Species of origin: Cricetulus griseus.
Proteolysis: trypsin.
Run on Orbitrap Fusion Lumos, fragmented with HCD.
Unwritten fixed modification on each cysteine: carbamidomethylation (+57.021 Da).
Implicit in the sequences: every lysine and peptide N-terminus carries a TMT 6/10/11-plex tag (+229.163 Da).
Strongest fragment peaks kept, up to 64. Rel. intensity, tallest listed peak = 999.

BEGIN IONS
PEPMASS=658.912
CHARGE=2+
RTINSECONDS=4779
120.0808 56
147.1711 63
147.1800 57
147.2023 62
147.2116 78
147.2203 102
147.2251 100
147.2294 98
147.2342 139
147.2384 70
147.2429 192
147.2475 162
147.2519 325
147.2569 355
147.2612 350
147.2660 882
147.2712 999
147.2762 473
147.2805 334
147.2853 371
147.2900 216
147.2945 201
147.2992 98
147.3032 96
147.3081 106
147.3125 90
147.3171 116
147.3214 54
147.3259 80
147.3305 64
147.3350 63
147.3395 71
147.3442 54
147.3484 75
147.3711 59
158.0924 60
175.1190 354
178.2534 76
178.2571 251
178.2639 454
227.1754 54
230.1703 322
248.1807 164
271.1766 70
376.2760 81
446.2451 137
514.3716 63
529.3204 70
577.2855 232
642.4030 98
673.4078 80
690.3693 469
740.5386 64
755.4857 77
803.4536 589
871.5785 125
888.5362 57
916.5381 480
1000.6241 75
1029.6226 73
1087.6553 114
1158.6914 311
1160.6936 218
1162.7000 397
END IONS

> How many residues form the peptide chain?
9 amino acid residues.

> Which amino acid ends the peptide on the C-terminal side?
Arginine, i.e. R.

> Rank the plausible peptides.
SEMLLLLLR
Estimated probability: 0.99

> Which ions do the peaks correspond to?
y1 (175.1190) | y4 (514.3716) | y6 (740.5386) | y7 (871.5785) | y8 (1000.6241) | b2 (446.2451) | b3 (577.2855) | b4 (690.3693) | b5 (803.4536) | b6 (916.5381) | b7 (1029.6226) | y1-NH3 (158.0924) | y2-NH3 (271.1766) | intact tag (230.1703)